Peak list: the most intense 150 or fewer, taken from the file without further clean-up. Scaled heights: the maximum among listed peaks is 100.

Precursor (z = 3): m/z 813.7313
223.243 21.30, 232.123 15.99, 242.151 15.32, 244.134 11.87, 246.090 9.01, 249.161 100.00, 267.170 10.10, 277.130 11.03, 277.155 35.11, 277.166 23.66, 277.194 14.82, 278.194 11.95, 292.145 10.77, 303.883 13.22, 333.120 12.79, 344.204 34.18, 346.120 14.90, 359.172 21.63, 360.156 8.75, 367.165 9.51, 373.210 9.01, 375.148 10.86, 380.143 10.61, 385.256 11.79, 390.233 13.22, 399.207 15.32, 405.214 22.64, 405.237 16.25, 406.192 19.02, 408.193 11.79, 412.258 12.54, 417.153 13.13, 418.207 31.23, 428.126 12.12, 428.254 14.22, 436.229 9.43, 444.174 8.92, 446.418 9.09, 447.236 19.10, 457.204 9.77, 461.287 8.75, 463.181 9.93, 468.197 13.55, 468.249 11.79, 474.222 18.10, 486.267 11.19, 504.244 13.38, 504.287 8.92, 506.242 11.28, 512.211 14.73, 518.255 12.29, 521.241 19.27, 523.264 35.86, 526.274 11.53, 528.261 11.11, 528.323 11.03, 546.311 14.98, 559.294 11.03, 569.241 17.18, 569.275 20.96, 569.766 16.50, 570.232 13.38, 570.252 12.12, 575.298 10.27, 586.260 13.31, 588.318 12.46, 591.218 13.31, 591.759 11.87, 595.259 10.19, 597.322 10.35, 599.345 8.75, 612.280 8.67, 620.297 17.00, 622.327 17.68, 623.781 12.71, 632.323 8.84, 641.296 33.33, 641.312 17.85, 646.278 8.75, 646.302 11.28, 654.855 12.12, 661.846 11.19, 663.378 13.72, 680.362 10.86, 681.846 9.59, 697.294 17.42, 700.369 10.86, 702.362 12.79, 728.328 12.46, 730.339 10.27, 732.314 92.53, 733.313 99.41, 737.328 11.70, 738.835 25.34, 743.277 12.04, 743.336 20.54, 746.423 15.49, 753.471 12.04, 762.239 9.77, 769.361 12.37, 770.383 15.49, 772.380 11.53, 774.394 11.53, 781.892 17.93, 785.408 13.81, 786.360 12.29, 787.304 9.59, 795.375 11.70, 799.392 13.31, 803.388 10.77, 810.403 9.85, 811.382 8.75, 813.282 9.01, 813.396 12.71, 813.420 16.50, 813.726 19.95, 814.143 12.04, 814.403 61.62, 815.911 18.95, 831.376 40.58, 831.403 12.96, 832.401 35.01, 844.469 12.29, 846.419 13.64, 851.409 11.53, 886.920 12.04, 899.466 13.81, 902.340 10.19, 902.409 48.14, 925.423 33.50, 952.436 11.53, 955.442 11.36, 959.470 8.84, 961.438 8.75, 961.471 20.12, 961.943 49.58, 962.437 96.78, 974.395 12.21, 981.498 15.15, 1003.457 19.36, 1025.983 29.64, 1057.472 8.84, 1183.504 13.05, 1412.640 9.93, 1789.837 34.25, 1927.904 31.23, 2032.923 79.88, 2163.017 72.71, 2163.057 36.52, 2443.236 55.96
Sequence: LYLQMNSLKTEDTAVYYC(cam)AR
Estimated probability: 99%
Modifications: carbamidomethylation on C18
Elemental formula: C107H167N27O34S2
Calculated monoisotopic mass: 2438.1610 Da
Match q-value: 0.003
Peptide ends: one end was not made by the enzyme
Labelled peaks:
| m/z | ion |
|---|---|
| 249.161 | a2 |
| 732.314 | y5 |
| 2032.923 | y17-NH3 |
| 2163.017 | y18 |
| 902.409 | y7 |
| 831.376 | y6 |
| 277.155 | b2 |
| 832.401 | b7-H2O |
| 738.835 | y12++ |
| 1003.457 | y8 |
| 406.192 | y3 |
| 569.241 | y4 |
| 346.120 | int TED |
| 390.233 | b3 |
| 333.120 | int MNS |
| 588.318 | b10-NH3++ |
| 769.361 | b13++ |
| 786.360 | y13-H2O++ |
| 886.920 | y15-H2O++ |
| 795.375 | y13++ |
| 952.436 | y16-H2O++ |
| 961.438 | y16++ |

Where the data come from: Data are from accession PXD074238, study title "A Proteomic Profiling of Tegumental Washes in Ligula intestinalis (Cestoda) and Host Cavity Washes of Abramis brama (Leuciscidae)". Proteins were cut into peptides with trypsin. MS used: timsTOF Pro.